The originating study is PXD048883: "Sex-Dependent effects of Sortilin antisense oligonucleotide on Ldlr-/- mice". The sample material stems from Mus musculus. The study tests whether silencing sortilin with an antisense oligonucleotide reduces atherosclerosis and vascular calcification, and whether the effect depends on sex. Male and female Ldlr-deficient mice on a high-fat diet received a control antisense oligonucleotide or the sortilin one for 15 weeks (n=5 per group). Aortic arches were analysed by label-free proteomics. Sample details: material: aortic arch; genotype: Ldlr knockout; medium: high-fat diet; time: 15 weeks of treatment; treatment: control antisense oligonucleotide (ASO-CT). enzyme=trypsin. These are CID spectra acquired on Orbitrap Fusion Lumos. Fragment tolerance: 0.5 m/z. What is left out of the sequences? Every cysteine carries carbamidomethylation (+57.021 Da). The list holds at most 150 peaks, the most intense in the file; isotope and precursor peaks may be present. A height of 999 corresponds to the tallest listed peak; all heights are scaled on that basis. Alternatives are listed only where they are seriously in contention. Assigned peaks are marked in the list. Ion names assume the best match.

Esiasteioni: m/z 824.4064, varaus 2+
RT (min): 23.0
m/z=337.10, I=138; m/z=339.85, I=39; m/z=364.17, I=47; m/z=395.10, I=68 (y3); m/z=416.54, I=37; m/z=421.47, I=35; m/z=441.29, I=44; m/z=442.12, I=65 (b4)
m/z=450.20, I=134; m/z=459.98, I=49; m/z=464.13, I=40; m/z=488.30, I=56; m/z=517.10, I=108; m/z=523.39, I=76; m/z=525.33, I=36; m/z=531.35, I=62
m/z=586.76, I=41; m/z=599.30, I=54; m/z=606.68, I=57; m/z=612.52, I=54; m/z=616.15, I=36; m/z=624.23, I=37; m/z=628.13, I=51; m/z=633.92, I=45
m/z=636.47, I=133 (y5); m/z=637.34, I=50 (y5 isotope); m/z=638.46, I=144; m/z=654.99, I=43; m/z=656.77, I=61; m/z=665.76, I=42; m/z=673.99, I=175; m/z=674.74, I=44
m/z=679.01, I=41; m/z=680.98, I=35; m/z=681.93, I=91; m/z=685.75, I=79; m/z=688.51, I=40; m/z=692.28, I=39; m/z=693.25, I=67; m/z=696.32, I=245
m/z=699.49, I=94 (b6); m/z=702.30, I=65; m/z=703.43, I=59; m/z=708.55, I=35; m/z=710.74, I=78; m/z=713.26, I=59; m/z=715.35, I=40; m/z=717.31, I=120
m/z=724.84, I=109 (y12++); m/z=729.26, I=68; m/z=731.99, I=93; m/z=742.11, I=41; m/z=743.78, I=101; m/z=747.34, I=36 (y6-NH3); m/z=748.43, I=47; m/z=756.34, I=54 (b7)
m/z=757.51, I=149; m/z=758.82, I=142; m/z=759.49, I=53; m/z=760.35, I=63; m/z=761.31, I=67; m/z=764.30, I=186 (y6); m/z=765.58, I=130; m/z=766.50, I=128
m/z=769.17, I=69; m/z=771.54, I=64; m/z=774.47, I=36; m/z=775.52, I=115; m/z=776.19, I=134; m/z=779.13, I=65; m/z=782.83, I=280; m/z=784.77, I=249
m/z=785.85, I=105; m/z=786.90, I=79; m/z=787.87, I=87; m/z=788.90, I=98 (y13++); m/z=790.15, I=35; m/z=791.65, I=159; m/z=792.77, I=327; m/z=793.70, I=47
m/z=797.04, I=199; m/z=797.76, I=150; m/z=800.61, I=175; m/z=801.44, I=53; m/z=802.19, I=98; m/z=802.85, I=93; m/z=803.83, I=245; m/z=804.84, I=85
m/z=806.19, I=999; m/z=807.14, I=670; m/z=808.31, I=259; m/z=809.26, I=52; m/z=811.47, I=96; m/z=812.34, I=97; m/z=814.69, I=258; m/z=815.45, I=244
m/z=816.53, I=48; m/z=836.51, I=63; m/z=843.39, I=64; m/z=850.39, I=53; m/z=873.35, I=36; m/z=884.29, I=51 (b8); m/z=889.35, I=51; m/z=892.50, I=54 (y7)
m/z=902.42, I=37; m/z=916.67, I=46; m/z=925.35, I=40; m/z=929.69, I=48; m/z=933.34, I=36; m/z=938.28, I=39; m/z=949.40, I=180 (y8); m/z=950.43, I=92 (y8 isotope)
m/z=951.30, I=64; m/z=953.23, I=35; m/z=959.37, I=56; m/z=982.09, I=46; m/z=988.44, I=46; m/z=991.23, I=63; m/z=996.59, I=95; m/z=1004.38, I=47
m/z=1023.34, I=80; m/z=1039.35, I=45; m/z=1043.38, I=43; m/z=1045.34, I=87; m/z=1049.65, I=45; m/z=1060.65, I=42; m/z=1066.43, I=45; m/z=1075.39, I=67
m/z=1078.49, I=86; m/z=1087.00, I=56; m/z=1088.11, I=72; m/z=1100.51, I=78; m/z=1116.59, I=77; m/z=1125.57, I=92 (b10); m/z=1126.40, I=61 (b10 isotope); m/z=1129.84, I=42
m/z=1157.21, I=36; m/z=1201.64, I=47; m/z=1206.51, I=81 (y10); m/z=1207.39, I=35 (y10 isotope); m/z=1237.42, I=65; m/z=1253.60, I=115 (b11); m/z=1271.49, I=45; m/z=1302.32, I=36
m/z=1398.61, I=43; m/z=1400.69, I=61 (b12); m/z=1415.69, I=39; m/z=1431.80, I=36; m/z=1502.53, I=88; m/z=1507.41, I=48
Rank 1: AQLEEQGQQLQM(+15.99)TK
Estimated probability: 0.90
Runners-up: none
Mods: oxidation on M12
Elemental formula: C67H114N20O26S
Precursor error: +2.9 ppm
Matched intensity: 13%
Bonds covered: 10 of 13
Protein: FYVE and coiled-coil domain-containing protein 1 (Fyco1, Q8VDC1)
Position in protein: 989-1002
Protein's organism: Mus musculus
Precursor neutral mass: 1646.798 Da
Stretches of unproven order: L3-E4, E5-Q6, T13-K14